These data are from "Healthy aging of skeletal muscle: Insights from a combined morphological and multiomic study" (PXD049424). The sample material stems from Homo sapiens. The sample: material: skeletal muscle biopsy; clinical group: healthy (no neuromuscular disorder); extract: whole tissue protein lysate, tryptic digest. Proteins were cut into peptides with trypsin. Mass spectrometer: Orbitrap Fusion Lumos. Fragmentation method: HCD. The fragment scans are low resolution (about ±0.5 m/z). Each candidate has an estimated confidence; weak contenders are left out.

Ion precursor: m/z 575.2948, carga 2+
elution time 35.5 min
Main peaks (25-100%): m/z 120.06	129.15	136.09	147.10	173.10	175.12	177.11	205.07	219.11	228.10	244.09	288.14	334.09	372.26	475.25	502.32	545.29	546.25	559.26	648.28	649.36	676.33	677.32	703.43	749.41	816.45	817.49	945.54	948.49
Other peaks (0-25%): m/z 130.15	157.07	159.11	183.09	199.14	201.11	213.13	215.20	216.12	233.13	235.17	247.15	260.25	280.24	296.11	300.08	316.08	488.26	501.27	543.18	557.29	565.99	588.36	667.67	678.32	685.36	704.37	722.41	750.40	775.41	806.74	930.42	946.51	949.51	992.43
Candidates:
1. TCEIEVSQLK 99%
Chemical formula: C48H84N12O18S
Calculated mass: 1148.5747 Da
Error: +0.3 ppm
Backbone bonds with an ion: 7 of 9
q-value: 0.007
From protein: Titin (TTN, Q8WZ42)
Measured neutral mass: 1148.575 Da
Fragment ions: 129.15 y1-H2O, 703.43 y6, 205.07 b2, 334.09 b3, 816.45 y7, 475.25 y4, 945.54 y8, 177.11 a2, 288.14 y5++, 147.10 y1, 817.49 y7 iso1, 260.25 y2, 557.29 y5-NH3, 704.37 y6 iso1, 946.51 y8 iso1, 685.36 y6-H2O, 316.08 b3-H2O